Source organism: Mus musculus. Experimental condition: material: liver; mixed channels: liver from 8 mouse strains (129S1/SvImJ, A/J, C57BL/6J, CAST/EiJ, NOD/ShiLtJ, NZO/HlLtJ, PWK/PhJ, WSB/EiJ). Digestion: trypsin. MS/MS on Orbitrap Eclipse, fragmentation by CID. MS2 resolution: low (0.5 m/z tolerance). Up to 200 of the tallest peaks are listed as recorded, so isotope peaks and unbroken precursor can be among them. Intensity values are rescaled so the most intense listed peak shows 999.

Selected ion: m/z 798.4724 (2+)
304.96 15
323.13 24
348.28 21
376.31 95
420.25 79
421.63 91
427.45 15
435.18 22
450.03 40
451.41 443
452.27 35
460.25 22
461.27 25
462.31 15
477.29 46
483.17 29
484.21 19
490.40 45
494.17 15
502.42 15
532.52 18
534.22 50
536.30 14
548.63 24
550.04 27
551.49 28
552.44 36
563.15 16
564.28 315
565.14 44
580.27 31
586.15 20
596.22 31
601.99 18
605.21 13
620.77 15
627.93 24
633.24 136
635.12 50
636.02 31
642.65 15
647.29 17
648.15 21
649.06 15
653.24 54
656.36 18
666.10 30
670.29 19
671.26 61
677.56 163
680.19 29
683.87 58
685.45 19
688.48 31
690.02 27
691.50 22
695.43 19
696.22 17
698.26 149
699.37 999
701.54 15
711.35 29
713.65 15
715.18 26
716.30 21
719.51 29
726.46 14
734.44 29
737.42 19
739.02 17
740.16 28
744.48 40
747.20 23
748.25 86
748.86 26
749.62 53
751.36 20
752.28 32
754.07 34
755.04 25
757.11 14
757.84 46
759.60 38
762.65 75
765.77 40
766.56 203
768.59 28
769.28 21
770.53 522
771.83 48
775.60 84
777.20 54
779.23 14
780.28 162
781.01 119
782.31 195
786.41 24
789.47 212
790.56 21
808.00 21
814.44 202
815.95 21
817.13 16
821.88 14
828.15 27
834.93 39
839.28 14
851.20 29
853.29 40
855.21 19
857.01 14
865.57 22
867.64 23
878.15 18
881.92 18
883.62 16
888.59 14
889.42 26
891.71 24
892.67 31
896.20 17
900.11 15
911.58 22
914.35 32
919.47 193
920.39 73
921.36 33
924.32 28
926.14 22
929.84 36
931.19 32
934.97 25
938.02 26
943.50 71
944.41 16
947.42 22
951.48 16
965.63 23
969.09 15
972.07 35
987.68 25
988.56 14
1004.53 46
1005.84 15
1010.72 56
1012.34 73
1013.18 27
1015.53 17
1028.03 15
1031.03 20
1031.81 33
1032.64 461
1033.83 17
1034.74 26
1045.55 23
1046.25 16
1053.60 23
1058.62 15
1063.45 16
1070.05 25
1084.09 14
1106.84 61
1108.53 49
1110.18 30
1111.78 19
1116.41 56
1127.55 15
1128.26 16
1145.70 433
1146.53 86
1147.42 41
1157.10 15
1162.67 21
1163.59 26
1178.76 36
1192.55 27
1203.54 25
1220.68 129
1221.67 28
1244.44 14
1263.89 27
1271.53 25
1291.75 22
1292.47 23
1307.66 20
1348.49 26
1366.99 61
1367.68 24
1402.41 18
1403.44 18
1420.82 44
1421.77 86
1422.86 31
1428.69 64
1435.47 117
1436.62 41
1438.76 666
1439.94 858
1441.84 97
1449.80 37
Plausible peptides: {"[+304.2071]-ANYEHIIK[+304.2071]": "99%"}
Modifications: a TMTpro tag on the N-terminus and a TMTpro tag on K8
Monoisotopic mass: 1594.9328 Da
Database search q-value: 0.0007
Protein: Amine sulfotransferase (Sult3a1, O35403)
Position in protein: 231-238
Taxon: Mus musculus
Stretches of unproven order: Y3-E4
Assignments:
| m/z | ion |
|---|---|
| 1032.64 | b(6) |
| 451.41 | y(1) |
| 1145.70 | b(7) |
| 564.28 | y(2) |
| 789.47 | parent-H2O(2+) |
| 814.44 | y(4) |
| 782.31 | b(4) |
| 919.47 | b(5) |
| 677.56 | y(3) |
| 1220.68 | y(7) |
| 376.31 | b(1) |
| 1146.53 | b(7) iso1 |
| 920.39 | b(5) iso1 |
| 490.40 | b(2) |
| 565.14 | y(2) iso1 |
| 452.27 | y(1) iso1 |
| 1221.67 | y(7) iso1 |
| 348.28 | a(1) |
| 1033.83 | b(6) iso1 |